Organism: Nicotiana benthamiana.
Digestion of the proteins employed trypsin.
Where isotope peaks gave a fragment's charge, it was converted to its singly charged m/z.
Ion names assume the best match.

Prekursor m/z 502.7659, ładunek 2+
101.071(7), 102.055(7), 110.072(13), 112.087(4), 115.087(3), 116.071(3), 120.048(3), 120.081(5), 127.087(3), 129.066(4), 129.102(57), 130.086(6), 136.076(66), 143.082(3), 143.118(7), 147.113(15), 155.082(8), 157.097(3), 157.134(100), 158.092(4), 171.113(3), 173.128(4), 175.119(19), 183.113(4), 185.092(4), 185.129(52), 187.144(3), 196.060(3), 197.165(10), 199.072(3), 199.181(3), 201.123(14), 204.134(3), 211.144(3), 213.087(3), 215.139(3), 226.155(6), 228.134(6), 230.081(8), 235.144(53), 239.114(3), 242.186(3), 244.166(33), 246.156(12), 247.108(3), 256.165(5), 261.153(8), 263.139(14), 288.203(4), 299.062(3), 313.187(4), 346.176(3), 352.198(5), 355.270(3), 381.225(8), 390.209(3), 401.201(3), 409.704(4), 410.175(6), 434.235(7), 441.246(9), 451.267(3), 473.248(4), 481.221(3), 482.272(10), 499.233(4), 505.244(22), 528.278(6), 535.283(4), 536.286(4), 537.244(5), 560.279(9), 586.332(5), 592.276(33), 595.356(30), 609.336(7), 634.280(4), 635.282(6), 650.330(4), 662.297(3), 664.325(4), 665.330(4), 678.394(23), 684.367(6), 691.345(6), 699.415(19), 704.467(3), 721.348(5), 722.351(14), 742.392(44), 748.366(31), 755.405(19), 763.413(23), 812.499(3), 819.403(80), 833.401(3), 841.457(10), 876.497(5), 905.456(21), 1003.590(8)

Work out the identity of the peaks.
147.113 = y1, 244.166 = y2, 381.225 = y3, 482.272 = y4, 595.356 = y5, 742.392 = y6, 905.456 = y7, 263.139 = b2, 410.175 = b3, 129.102 = y1-H2O, 130.086 = y1-NH3, 226.155 = y2-H2O, 678.394 = y6-CH4SO, 841.457 = y7-CH4SO, 346.176 = b3-CH4SO, 505.244 = b4-H2O, 235.144 = a2, 352.198 = LTH internal, 499.233 = M[Oxidation]LTH internal, 110.072 = imm. H, 136.076 = imm. Y

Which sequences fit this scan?
VYM[Oxidation]LTHPK
Match probability: 99%